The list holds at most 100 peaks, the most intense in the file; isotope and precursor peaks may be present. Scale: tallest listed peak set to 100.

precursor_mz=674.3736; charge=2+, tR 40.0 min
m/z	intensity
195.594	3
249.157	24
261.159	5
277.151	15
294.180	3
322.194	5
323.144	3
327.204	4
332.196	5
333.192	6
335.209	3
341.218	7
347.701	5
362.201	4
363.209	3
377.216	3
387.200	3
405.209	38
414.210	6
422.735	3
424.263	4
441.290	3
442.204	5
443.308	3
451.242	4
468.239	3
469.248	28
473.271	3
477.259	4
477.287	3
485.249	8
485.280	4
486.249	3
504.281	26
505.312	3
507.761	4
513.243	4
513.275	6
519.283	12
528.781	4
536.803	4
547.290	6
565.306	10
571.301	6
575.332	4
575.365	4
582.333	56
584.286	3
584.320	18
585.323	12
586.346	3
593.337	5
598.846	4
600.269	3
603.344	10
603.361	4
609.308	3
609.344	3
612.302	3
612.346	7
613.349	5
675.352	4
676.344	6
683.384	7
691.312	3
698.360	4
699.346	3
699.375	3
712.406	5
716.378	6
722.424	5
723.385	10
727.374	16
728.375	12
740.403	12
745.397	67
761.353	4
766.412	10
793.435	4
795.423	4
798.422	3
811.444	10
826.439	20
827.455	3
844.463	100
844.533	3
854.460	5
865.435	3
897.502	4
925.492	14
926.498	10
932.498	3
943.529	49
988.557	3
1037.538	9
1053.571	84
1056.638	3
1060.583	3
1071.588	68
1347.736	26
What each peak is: a2 = 249.157; y2 = 261.159; b2 = 277.151; int(HAN) = 323.144; int(QVV) = 327.204; y3 = 332.196; int(IQV) = 341.218; a3 = 377.216; b3-H2O = 387.200; b3 = 405.209; int(YLH) = 414.210; y7²⁺ = 422.735; y4-H2O = 451.242; y4 = 469.248; int(YLHA) = 485.249; int(YLHA) M+1 = 486.249; b4 = 504.281; y5-NH3 = 565.306; y5 = 582.333; y10-NH3²⁺ = 584.320; b5 = 603.344; y6 = 745.397; b6 = 766.412; y7 = 844.463; y8 = 943.529; y9 = 1071.588; p = 1347.736
Peptide call: YIQVVYLHANK
Match confidence: near certain, 99%
PTMs: none
Theoretical neutral mass: 1346.7347 Da
Mass error: -1.5 ppm
Intensity explained: 57%
Bonds covered: 8 of 10
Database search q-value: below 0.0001
Protein: Decorin (dcn, A0A8C9YU28)
Precursor neutral mass: 1346.733 Da

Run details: Enzymatic digestion was performed using trypsin. Data were collected on timsTOF Pro.